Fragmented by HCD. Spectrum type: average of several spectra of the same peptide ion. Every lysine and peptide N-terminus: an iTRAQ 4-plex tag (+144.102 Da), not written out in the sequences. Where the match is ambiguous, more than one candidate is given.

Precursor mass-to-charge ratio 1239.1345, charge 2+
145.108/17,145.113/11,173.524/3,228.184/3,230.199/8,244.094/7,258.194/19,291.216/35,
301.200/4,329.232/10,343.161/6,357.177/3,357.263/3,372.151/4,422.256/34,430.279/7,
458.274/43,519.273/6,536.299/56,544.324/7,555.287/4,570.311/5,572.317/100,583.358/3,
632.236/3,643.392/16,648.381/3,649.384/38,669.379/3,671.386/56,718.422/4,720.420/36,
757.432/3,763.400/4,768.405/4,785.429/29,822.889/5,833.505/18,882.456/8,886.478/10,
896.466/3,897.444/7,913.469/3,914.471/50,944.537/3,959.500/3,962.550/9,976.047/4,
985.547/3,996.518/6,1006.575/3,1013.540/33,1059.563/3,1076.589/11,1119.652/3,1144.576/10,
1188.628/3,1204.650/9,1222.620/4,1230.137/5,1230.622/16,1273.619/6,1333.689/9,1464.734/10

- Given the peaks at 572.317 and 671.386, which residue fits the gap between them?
  Gap: 99.069 | Match: valine (V) | Residue mass: 99.068

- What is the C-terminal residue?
  K, that is, lysine.

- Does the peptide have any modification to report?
  No, none.

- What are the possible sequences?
  LAENVNEVMEQNELALNMK
Est. probability: 0.99
Alternative assignments: none

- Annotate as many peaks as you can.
  145.108 intact tag
230.199 a1
244.094 internal-EN
258.194 b1
291.216 y1
329.232 b2
343.161 internal-ENV
357.177 internal-NEL
372.151 internal-EQN
422.256 y2
430.279 a3
458.274 b3
519.273 y3-NH3
536.299 y3
544.324 a4
555.287 b4-NH3
572.317 b4
643.392 a5
649.384 y4
671.386 b5
720.420 y5
757.432 a6
768.405 b6-NH3
785.429 b6
833.505 y6
886.478 a7
896.466 b7-H2O
897.444 b7-NH3
914.471 b7
944.537 y7-H2O
962.550 y7
985.547 a8
996.518 b8-NH3
1013.540 b8
1059.563 y8-NH3
1076.589 y8
1144.576 b9
1204.650 y9
1230.137 precursor-H2O++
1230.622 precursor-NH3++
1273.619 b10
1333.689 y10
1464.734 y11

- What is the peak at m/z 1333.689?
  The peak at m/z 1333.689 is y10: the last 10 residues (EQNELALNMK), charge 1+.

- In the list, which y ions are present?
  y1, y2, y3, y4, y5, y6, y7, y8, y9, y10 and y11.

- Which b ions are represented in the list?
  b1, b2, b3, b4, b5, b6, b7, b8, b9 and b10.